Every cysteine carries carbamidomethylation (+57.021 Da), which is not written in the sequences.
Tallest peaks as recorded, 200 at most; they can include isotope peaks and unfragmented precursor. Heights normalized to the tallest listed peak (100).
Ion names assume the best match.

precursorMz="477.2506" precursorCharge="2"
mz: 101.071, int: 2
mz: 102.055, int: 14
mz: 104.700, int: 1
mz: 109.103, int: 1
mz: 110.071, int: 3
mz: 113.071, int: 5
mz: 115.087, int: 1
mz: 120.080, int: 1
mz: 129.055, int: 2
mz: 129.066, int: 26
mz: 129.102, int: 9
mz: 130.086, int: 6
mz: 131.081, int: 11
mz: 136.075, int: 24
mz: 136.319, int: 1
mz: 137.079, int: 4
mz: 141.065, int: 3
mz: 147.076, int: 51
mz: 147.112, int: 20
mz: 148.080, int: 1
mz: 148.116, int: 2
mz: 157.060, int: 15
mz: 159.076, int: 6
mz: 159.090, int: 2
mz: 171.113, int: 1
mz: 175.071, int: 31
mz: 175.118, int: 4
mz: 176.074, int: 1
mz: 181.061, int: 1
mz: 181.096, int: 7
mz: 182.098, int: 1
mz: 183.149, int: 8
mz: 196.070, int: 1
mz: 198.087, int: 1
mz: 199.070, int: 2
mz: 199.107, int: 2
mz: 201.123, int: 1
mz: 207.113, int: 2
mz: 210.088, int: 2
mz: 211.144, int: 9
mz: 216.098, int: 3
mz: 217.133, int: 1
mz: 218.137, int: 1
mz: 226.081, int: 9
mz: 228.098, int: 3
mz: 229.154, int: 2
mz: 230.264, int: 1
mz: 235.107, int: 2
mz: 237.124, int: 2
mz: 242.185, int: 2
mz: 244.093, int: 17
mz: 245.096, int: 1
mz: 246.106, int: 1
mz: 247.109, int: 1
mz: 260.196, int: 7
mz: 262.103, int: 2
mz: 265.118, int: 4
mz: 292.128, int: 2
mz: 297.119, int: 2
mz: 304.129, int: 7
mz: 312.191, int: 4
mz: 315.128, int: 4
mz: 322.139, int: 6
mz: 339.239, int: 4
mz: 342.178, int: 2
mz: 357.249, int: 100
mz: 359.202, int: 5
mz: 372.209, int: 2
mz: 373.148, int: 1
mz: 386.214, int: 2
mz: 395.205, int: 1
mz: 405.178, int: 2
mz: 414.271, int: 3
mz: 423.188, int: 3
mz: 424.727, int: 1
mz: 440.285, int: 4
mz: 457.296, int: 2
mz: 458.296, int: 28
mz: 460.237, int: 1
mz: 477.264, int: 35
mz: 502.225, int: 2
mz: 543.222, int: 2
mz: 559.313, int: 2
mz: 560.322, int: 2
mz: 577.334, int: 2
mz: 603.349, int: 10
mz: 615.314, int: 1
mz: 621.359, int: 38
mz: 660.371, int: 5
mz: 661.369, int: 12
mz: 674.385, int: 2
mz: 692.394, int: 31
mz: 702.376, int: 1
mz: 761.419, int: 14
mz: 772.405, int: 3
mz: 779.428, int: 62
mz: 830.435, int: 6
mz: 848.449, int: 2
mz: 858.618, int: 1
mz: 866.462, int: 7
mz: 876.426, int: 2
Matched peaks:
147.11 y1 +K
260.20 y2 +L
357.25 y3 +P
458.30 y4 +T
621.36 y5 +Y
692.39 y6 +A
779.43 y7 +S
866.46 y8 +S
175.07 b2 +SS
262.10 b3 +S
129.10 y1-H2O
130.09 y1-NH3
242.19 y2-H2O
339.24 y3-H2O
440.29 y4-H2O
603.35 y5-H2O
674.39 y6-H2O
761.42 y7-H2O
848.45 y8-H2O
424.73 y8-H2O^2+
157.06 b2-H2O
244.09 b3-H2O
315.13 b4-H2O
147.08 a2
131.08 SA-CO internal
141.07 SA-H2O internal
159.08 SA internal
171.11 TP-CO internal
181.10 TP-H2O internal
183.15 PL-CO internal
199.11 TP internal
207.11 AY-CO internal
211.14 PL internal
228.10 SSA-H2O internal
235.11 AY internal
237.12 YT-CO internal
246.11 SSA internal
247.11 YT-H2O internal
265.12 YT internal
304.13 SAY-H2O internal
312.19 TPL internal
322.14 SAY internal
423.19 SAYT internal
136.08 imm. Y
137.08 imm. Y 13C
148.08 a2 13C
148.12 y1 13C
176.07 b2 13C
182.10 TP-H2O internal 13C
245.10 b3-H2O 13C
First choice: SSSAYTPLK
Est. probability: 99%
Modified residues: none | Elemental formula: C42H68N10O15 | Bonds covered: 8 of 8 | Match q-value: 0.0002

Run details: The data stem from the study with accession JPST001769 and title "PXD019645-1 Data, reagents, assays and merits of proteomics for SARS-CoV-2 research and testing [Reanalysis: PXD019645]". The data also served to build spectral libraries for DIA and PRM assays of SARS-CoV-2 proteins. For digestion, trypsin was used. Instrument for these spectra: Orbitrap Fusion Lumos.